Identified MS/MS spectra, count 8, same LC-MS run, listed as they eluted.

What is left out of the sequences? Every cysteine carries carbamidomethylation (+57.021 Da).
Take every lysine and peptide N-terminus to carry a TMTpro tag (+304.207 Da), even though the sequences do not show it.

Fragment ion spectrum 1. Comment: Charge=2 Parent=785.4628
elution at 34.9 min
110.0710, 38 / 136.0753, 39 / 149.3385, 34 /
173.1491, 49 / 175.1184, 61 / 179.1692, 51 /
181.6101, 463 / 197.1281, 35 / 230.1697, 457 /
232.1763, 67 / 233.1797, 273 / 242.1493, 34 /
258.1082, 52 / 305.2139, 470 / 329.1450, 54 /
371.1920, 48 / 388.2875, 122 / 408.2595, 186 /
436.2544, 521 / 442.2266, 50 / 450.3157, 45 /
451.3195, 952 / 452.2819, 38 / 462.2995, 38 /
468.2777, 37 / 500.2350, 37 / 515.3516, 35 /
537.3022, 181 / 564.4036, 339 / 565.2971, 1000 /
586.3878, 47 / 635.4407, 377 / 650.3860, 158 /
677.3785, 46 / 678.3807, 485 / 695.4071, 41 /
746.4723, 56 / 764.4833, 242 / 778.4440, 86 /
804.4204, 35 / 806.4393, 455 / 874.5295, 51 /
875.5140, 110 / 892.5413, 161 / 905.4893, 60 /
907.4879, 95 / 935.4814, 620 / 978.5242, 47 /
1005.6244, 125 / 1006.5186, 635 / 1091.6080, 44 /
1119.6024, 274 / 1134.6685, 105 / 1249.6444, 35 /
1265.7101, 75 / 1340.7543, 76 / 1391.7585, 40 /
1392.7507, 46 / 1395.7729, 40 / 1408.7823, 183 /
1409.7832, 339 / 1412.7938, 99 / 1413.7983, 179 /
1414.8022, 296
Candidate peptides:
#1 MEIQEAIK (0.99)
Peak labels: 565.30: b2, 451.32: y1, 1006.52: b6, 935.48: b5, 436.25: b1, 678.38: b3, 305.21: cleaved tag, 806.44: b4, 635.44: y3, 564.40: y2, 1119.60: b7, 764.48: y4, 408.26: a1, 537.30: a2, 892.54: y5, 650.39: a3, 1005.62: y6, 875.51: y5-NH3, 1134.67: y7, 907.49: a5, 778.44: a4, 746.47: y4-H2O, 329.15: QEA internal, 258.11: QE internal, 874.53: y5-H2O, 442.23: IQEA internal, 371.19: EIQ internal, 978.52: a6, 1091.61: a7, 500.24: EIQE internal, 242.15: IQ internal

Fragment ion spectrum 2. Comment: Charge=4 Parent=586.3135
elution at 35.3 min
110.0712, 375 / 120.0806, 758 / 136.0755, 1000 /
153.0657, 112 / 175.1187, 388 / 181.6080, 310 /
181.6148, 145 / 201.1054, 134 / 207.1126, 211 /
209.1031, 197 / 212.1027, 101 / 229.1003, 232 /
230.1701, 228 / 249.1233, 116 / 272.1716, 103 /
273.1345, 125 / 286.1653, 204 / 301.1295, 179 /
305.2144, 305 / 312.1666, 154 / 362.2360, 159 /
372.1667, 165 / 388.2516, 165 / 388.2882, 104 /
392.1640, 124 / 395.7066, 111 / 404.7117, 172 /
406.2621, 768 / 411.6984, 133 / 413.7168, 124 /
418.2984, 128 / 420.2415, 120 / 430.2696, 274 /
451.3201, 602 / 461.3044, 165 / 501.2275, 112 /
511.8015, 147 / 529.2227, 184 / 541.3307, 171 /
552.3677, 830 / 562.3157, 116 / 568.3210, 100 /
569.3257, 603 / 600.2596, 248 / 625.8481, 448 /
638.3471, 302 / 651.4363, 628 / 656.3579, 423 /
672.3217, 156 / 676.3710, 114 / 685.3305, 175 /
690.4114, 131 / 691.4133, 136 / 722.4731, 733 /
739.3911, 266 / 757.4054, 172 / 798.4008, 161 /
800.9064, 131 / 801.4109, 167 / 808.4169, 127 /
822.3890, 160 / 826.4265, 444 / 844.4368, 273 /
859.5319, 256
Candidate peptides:
#1 TYSTSFTPMYHAVTK (0.99)
Peak labels: 136.08: immonium Y, 552.37: y2, 406.26: b1, 120.08: immonium F, 722.47: y4, 651.44: y3, 569.33: b2, 451.32: y1, 625.85: y8++, 826.43: b5-H2O, 656.36: b3, 110.07: immonium H, 305.21: cleaved tag, 638.35: b3-H2O, 430.27: y5++, 844.44: b5, 739.39: b4-H2O, 859.53: y5, 600.26: PMYHA internal, 229.10: PM internal, 209.10: HA internal, 529.22: PMYH internal, 301.13: YH internal, 757.41: b4, 541.33: a2, 372.17: YHA internal, 511.80: y6++, 201.11: PM-CO internal, 273.13: YH-CO internal, 392.16: PMY internal, 249.12: FT internal, 676.37: y9++, 568.32: y7-H2O++

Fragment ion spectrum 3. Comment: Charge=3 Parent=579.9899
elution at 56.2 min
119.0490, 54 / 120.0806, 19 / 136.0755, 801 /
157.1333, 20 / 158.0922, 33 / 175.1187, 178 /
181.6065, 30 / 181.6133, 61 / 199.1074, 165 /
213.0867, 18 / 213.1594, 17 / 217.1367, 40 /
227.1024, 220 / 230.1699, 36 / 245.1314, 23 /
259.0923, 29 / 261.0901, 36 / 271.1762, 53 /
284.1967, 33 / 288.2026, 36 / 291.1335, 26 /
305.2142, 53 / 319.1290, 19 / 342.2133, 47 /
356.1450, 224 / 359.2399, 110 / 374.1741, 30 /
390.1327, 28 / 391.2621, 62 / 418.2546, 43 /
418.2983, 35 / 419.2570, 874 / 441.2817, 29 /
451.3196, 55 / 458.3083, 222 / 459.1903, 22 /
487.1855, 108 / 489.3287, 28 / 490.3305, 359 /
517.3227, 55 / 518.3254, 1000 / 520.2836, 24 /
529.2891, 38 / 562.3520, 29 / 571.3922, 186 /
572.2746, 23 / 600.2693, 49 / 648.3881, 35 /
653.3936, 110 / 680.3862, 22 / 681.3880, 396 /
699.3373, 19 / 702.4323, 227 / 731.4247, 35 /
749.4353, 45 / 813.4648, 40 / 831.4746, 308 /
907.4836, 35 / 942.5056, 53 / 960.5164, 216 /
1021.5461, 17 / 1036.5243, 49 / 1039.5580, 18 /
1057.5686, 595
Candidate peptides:
#1 NVYPEEMIVALR (0.99)
Peak labels: 518.33: b2, 419.26: b1, 136.08: immonium Y, 1057.57: y9, 681.39: b3, 490.33: a2, 831.47: y7, 702.43: y6, 356.15: PEE internal, 458.31: y4, 227.10: PE internal, 960.52: y8, 571.39: y5, 175.12: y1, 199.11: PE-CO internal, 653.39: a3, 359.24: y3, 487.19: PEEM internal, 391.26: a1, 271.18: y2-NH3, 942.51: y8-H2O, 305.21: cleaved tag, 1036.52: b6, 600.27: PEEMI internal, 342.21: y3-NH3, 217.14: MI-CO internal, 813.46: y7-H2O, 529.29: y9++, 288.20: y2, 261.09: EM internal, 907.48: b5, 284.20: IVA internal, 158.09: y1-NH3, 374.17: EMI internal, 441.28: y4-NH3, 259.09: EE internal, 390.13: EEM internal, 520.28: y9-H2O++, 245.13: MI internal, 699.34: PEEMIV internal, 1039.56: y9-H2O, 213.16: IV internal

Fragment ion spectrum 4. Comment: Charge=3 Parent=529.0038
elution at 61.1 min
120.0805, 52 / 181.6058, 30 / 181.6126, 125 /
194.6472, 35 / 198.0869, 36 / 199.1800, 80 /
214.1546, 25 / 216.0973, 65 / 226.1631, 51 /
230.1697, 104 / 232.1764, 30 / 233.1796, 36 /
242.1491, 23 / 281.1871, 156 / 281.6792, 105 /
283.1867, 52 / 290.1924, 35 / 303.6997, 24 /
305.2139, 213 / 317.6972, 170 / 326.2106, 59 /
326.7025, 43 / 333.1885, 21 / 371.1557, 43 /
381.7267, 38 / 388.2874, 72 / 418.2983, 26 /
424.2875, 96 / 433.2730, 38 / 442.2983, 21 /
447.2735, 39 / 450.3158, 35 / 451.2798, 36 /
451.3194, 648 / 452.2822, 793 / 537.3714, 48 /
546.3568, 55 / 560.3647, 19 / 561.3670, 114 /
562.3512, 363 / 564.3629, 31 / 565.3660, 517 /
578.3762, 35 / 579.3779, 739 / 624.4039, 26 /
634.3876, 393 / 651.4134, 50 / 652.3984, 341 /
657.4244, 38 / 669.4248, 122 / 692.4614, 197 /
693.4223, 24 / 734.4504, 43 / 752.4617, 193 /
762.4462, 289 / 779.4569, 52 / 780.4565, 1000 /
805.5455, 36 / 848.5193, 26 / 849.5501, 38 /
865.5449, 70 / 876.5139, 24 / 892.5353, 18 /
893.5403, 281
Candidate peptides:
#1 FLSQLIQK (0.99)
Peak labels: 780.46: b4, 452.28: b1, 579.38: y2, 451.32: y1, 565.37: b2, 634.39: b3-H2O, 562.35: y2-NH3, 652.40: b3, 762.45: b4-H2O, 893.54: b5, 305.21: cleaved tag, 692.46: y3, 752.46: a4, 561.37: y2-H2O, 281.68: y2-NH3++, 424.29: a1, 865.54: a5, 216.10: SQ internal, 120.08: immonium F, 226.16: y1++, 537.37: a2, 805.55: y4, 198.09: SQ-H2O internal, 290.19: y2++, 624.40: a3, 214.15: QL-CO internal, 876.51: b5-NH3, 242.15: QL internal

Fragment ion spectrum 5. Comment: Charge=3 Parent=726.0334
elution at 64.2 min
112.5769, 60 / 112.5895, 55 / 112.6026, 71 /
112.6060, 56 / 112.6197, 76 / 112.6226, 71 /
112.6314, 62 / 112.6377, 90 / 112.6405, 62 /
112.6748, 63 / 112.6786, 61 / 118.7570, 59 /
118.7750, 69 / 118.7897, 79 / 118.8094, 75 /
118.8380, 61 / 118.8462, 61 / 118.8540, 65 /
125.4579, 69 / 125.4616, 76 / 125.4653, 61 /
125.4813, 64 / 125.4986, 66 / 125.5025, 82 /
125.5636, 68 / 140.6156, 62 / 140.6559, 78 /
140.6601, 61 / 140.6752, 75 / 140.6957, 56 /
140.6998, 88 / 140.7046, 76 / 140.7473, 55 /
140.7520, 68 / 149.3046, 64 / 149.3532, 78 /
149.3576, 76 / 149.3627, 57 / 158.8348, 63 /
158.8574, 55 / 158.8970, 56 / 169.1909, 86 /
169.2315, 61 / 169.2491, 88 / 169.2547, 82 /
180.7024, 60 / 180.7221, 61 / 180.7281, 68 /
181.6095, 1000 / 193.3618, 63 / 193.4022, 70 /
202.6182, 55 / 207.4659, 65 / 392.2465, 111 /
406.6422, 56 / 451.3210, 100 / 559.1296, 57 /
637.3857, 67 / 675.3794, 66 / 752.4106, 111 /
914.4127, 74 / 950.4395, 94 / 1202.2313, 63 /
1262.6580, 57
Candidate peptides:
#1 SPWCDVFDIDDAK (0.90)
Peak labels: 752.41: y4, 392.25: b1, 451.32: y1, 950.44: b5, 637.39: y3, 675.38: b3

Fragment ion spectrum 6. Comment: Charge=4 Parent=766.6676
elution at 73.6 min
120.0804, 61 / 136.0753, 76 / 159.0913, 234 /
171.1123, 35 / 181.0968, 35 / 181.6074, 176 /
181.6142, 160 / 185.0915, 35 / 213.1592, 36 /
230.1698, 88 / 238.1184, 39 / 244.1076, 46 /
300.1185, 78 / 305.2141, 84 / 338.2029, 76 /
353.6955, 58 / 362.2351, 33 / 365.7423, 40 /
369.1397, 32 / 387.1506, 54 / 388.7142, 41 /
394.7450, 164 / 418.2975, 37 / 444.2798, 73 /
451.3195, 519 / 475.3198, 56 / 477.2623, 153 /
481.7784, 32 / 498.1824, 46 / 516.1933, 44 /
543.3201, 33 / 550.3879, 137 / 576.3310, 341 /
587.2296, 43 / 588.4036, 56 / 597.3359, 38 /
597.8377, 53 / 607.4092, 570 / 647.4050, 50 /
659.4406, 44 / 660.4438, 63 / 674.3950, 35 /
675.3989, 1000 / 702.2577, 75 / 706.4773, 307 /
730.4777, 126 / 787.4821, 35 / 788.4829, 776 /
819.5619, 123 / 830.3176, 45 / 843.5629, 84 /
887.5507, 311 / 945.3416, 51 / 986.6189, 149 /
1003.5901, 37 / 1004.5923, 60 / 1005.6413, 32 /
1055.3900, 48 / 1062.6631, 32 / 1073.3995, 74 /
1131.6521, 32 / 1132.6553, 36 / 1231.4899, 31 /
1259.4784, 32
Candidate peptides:
#1 GDVVLVVPSDSEADQDAGWLVGVK (0.99)
Peak labels: 675.40: b4, 788.48: b5, 607.41: y3, 451.32: y1, 576.33: b3, 887.55: b6, 706.48: y4, 159.09: immonium W, 477.26: b2, 986.62: b7, 550.39: y2, 819.56: y5, 305.21: cleaved tag, 300.12: PSD internal, 387.15: PSDS internal, 647.41: a4, 244.11: GW internal, 516.19: PSDSE internal, 587.23: PSDSEA internal, 213.16: VL internal, 185.09: PS internal, 362.24: b1, 1005.64: y6, 1062.66: y7

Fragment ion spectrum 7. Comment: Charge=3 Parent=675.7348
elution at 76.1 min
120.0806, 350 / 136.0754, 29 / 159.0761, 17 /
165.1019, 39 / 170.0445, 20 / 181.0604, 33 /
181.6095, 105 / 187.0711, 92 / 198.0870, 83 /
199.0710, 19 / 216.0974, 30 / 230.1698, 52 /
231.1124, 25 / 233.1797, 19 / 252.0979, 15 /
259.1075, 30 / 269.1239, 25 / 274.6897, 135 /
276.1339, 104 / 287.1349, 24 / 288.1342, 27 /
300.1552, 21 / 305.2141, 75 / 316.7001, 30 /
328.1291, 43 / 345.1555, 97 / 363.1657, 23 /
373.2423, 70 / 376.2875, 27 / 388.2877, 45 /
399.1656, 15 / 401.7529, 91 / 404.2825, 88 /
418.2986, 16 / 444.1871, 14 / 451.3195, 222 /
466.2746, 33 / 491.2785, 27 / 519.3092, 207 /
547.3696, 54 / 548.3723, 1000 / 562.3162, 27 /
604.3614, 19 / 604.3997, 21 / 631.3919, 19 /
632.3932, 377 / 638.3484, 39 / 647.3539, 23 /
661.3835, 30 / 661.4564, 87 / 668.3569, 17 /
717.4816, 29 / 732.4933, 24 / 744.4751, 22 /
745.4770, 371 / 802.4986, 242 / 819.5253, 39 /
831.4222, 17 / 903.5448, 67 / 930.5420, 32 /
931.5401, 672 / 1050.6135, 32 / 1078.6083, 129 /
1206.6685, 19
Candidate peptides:
#1 VDLLGEFQSALPK (0.99)
Peak labels: 548.37: y2, 931.54: b6, 632.39: b3, 745.48: b4, 120.08: immonium F, 802.50: b5, 451.32: y1, 519.31: b2, 274.69: y2++, 1078.61: b7, 276.13: FQ internal, 345.16: FQS-H2O internal, 187.07: GE internal, 401.75: y5-NH3++, 404.28: b1, 661.46: y3, 198.09: QS-H2O internal, 305.21: cleaved tag, 903.54: a6, 819.53: y5, 1050.61: a7, 216.10: QS internal, 717.48: a4, 376.29: a1, 269.12: QSA-H2O internal, 287.13: QSA internal, 732.49: y4, 363.17: FQS internal, 604.40: a3, 300.16: LGE internal, 1206.67: b8, 159.08: SA internal

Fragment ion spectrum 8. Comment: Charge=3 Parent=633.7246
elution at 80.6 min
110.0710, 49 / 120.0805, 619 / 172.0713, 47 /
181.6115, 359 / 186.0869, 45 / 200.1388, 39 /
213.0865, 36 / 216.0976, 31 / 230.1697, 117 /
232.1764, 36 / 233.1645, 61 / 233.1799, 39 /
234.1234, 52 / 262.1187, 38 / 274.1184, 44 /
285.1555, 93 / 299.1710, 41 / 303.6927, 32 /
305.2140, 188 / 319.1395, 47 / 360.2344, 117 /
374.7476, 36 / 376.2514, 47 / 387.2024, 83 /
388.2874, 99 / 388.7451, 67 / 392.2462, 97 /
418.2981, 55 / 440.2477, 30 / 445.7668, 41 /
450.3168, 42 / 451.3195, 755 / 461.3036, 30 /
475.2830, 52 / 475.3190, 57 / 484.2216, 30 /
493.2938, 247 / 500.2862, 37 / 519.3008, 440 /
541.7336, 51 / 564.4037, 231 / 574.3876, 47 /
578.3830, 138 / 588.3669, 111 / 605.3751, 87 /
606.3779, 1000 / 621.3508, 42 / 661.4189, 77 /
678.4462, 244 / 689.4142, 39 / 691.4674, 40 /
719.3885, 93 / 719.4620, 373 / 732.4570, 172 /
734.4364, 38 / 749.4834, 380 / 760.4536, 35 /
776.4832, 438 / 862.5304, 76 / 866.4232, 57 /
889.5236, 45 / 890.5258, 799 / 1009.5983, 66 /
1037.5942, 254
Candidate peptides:
#1 STIIGNFIANLK (0.99)
Peak labels: 606.38: b3, 890.53: b6, 451.32: y1, 120.08: immonium F, 776.48: b5, 749.48: y4, 719.46: b4, 1037.59: b7, 493.29: b2, 678.45: y3, 564.40: y2, 305.21: cleaved tag, 732.46: y4-NH3, 578.38: a3, 588.37: b3-H2O, 392.25: b1, 285.16: IGN internal, 661.42: y3-NH3, 862.53: a6, 1009.60: a7, 234.12: NF-CO internal, 475.28: b2-H2O, 172.07: GN internal, 319.14: GNF internal, 186.09: AN internal, 299.17: IAN internal, 691.47: a4, 262.12: NF internal

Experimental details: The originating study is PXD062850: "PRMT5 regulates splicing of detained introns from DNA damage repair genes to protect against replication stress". Origin (species): Homo sapiens. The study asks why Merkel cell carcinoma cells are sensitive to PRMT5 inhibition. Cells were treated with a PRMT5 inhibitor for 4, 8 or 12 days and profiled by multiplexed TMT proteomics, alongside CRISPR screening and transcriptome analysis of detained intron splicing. The proteins were cleaved with trypsin. MS instrument: Orbitrap Eclipse | fragmentation: HCD.